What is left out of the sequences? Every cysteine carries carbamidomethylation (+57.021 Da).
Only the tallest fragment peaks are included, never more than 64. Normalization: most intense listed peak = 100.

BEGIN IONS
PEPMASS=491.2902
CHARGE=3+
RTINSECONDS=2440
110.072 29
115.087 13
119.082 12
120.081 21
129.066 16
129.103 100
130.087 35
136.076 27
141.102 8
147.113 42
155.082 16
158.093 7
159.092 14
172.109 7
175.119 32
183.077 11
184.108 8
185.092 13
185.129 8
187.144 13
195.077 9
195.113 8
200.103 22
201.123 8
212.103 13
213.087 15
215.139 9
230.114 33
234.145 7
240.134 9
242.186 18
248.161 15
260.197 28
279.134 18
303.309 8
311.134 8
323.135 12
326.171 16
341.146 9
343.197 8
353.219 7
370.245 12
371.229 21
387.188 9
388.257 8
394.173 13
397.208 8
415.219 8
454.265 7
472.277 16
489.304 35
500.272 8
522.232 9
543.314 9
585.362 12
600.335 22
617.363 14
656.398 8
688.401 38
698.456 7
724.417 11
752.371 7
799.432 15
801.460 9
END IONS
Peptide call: LKETLAQAQTQLK
Conf.: 99%
Mods: none
Formula: C64H114N18O21
Bond coverage: 11 of 12
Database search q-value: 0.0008
Taxon: Mus musculus
Observed mass: 1470.849 Da
Ions assigned: 147.113 (y1+ +K), 260.197 (y2+ +L), 388.257 (y3+ +Q), 489.304 (y4+ +T), 617.363 (y5+ +Q), 688.401 (y6+ +A), 242.186 (b2+ +LK), 371.229 (b3+ +E), 472.277 (b4+ +T), 585.362 (b5+ +L), 656.398 (b6+ +A), 129.103 (y1-H2O+), 130.087 (y1-NH3+), 370.245 (y3-H2O+), 600.335 (y5-NH3+), 799.432 (y7-NH3+), 353.219 (b3-H2O+), 454.265 (b4-H2O+), 343.197 (internal TQL), 415.219 (internal ETLA)

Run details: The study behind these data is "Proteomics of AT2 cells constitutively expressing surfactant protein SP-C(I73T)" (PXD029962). Material from Mus musculus was analysed. Experimental condition: strain: C57BL/6J; material: isolated lung alveolar type 2 cells; genotype: Sftpc I73T knock-in (I73T/CreERT). enzyme=trypsin. Data were collected with HCD fragmentation on Q Exactive HF.